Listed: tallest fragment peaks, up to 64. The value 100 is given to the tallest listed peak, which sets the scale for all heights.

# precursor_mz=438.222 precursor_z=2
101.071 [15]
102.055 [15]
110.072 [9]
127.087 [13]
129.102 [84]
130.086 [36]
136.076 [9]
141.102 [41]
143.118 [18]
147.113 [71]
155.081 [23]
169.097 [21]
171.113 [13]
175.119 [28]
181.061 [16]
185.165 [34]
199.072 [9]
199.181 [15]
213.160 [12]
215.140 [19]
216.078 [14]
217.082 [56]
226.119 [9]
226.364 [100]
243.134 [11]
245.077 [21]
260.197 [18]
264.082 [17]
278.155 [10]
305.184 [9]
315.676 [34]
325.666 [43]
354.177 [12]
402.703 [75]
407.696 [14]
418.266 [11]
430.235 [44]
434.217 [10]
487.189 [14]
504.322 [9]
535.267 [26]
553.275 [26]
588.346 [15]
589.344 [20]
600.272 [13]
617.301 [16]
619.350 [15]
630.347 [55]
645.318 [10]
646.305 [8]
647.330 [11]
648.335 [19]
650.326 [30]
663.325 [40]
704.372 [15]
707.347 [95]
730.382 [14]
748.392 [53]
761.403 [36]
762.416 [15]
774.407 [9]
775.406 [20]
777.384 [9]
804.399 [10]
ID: APGPGFSSR
Certainty: high, 99%
Mods: none
Calculated monoisotopic mass: 874.4297 Da
Bond coverage: 5 of 8
From protein: Keratin, type II cytoskeletal 80 (KRT80, Q6KB66)
Taxon: Homo sapiens
Residues whose order the peaks leave open: G5-S8
Ion assignments:
- 707.347: y7
- 402.703: y8(2+)
- 325.666: y6(2+)
- 141.102: a2
- 650.326: y6
- 175.119: y1
- 553.275: y5
- 535.267: y5-H2O
- 169.097: b2
- 354.177: y7(2+)
- 804.399: y8
- 226.119: b3
Probably co-isolated: KEDMLLK (2+, m/z 438.75): y1 147.113, y2 260.197, y4 504.322, y5 619.350, b6 730.382, y6 748.392

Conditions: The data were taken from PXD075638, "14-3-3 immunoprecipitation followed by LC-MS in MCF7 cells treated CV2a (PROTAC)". The sample derives from Homo sapiens. Sample details: strain: MCF7; material: cells; extract: pan-14-3-3 immunoprecipitation. The peptides result from digestion with trypsin. Recorded with HCD fragmentation (instrument: Orbitrap Exploris 480).